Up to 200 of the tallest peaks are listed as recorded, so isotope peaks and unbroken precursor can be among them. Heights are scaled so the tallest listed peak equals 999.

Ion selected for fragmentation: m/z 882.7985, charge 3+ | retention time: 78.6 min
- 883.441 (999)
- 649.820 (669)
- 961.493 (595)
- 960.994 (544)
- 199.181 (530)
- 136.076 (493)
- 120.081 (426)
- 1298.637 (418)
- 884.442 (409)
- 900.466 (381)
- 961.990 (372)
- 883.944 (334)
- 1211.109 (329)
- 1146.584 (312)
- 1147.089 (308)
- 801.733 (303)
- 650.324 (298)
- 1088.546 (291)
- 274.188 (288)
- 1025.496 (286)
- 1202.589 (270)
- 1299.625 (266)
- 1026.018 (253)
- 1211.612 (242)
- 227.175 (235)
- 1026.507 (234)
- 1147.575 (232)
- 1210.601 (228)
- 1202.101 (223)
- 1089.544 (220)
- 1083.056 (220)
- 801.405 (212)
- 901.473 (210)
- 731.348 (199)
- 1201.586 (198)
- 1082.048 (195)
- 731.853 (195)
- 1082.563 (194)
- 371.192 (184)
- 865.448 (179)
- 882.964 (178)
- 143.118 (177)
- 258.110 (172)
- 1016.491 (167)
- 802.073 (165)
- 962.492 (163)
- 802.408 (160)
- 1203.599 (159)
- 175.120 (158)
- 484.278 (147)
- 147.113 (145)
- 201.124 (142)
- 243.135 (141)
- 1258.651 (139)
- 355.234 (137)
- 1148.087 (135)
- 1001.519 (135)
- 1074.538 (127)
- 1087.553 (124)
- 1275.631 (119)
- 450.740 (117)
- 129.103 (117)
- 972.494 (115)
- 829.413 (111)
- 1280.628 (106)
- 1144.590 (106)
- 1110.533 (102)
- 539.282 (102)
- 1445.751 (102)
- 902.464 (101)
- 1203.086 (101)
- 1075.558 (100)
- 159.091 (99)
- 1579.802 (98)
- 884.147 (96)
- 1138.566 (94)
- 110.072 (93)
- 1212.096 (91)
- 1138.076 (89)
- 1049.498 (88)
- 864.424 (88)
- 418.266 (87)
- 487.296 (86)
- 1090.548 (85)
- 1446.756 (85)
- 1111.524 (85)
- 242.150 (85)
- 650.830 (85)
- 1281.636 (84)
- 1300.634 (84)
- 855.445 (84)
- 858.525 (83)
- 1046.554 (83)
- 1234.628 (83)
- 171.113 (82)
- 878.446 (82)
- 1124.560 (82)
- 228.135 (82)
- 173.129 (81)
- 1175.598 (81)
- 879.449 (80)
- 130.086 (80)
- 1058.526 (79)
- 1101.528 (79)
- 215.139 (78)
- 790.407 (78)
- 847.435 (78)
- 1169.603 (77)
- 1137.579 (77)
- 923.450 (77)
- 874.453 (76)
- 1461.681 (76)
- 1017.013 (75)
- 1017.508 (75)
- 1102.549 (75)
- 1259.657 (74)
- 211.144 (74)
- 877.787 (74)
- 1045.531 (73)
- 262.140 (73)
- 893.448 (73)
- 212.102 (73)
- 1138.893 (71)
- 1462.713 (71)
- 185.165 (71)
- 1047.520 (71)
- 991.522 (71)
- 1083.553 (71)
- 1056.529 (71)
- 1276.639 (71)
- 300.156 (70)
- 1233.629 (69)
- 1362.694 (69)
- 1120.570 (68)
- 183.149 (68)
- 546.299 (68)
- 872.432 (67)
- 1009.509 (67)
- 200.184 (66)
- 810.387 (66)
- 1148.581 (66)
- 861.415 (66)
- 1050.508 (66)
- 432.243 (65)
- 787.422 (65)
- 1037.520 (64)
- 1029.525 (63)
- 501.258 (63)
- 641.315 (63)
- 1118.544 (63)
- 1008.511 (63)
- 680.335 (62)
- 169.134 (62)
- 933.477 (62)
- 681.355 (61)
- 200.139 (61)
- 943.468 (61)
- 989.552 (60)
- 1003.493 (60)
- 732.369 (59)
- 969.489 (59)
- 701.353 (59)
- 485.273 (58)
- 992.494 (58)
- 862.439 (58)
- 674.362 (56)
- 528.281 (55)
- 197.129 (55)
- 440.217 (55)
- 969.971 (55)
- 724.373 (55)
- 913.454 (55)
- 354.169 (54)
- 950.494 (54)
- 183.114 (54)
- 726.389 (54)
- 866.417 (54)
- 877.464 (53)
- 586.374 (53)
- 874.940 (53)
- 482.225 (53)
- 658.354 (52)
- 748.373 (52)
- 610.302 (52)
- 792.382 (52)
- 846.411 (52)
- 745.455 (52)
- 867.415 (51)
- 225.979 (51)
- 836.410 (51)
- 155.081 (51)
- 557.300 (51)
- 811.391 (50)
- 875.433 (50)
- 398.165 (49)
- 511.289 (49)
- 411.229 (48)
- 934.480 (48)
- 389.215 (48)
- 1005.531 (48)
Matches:
1. LEQSVPVNTVFAQDEMIDVIGITK 0.90
Modifications: none
Molecular formula: C117H192N28O39S
Monoisotopic mass: 2645.3622 Da
Matched intensity: 10%
Backbone bonds with an ion: 11 of 23
Observed mass: 2645.374 Da
Stretches of unproven order: L1-E2, S4-V5, P6-V10, F11-A12, D14-E15, D18-I20, G21-T23
Assigned peaks: y1 = 147.113 | y4 = 418.266 | y7 = 745.455 | y8 = 858.525 | y9 = 989.552 | y11 = 1233.629 | y12++ = 681.355 | y14 = 1579.802 | y14++ = 790.407 | y19++ = 1045.531 | b2 = 243.135 | b3 = 371.192 | b5 = 557.300 | y1-H2O = 129.103 | y1-NH3 = 130.086 | y4-NH3++ = 201.124 | y23-NH3++ = 1258.651 | b3-NH3 = 354.169 | b4-H2O = 440.217 | b5-H2O = 539.282 | b9-H2O = 950.494 | a2 = 215.139 | Imm-F = 120.081 | y11 iso1 = 1234.628

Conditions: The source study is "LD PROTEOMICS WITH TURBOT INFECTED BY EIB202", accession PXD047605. The sample derives from Scophthalmus maximus. The sample: material: liver lipid droplets; time: 48 hours post-injection; treatment: PBS injection (control). Proteolytic enzyme: trypsin. Measured on Q Exactive HF (HCD).